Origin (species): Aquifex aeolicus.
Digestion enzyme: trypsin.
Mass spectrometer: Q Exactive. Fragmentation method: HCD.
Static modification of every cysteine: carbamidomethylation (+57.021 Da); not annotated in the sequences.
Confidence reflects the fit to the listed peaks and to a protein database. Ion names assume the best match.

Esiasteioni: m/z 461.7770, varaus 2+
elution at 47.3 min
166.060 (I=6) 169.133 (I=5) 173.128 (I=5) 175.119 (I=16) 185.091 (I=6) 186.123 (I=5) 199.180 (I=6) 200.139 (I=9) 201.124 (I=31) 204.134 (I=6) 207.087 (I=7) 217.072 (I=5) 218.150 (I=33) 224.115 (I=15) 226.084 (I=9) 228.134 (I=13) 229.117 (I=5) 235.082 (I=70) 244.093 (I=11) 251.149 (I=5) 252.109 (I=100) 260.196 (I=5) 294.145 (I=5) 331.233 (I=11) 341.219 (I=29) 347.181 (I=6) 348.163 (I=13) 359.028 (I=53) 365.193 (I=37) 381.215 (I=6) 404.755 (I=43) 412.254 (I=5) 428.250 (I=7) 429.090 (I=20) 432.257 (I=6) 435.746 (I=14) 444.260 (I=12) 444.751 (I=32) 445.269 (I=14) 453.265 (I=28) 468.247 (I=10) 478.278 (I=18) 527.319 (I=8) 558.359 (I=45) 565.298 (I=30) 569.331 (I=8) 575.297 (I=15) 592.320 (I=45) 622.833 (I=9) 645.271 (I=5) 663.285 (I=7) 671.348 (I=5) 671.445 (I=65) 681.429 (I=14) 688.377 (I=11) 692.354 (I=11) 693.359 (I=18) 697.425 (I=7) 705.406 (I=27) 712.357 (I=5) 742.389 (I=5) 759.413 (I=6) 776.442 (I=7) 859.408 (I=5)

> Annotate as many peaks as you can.
mz,ion
218.15,y2
331.23,y3
558.36,y5
671.45,y6
404.76,y7++
252.11,b2
365.19,b3
478.28,b4
592.32,b5
705.41,b6
776.44,b7
200.14,y2-H2O
201.12,y2-NH3
428.25,y4-NH3
235.08,b2-NH3
347.18,b3-H2O
348.16,b3-NH3
575.30,b5-NH3
688.38,b6-NH3
759.41,b7-NH3
224.12,a2
453.27,p-NH3++
228.13,internal LN
251.15,internal HI
341.22,internal ILN
412.25,internal LNLA

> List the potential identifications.
NHILNLAK [almost certain, 99%]

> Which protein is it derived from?
Valine--tRNA ligase (valS, O67411), residues 1059 to 1066.